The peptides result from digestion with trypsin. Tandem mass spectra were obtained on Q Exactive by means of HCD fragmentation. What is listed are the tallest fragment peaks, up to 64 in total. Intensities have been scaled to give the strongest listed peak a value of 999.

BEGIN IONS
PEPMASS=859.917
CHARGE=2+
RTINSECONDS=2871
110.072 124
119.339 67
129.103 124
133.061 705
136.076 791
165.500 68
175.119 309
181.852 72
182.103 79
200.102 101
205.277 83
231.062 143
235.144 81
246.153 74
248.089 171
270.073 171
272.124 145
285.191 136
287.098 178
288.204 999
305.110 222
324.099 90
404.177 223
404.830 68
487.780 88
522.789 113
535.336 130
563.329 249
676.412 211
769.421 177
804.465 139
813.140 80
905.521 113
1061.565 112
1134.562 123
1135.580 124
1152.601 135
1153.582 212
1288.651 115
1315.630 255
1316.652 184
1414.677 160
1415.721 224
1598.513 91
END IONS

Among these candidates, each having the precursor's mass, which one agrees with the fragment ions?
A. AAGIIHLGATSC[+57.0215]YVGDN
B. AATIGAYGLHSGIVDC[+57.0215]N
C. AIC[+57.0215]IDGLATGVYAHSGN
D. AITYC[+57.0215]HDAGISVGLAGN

Answer: A, AAGIIHLGATSC[+57.0215]YVGDN.

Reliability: 99%
Matched peaks: 110.072 [H immonium]; 133.061 [y1]; 136.076 [Y immonium]; 200.102 [b3]; 231.062 [y2-NH3]; 248.089 [y2]; 272.124 [internal VGD]; 287.098 [y3-H2O]; 305.110 [y3]; 324.099 [internal C[+57.0215]Y]; 404.177 [y4]; 487.780 [b11-H2O^2]; 535.336 [a6]; 563.329 [b6]; 676.412 [b7]; 804.465 [b9]; 905.521 [b10]; 1134.562 [b12-H2O]; 1152.601 [b12]; 1315.630 [b13]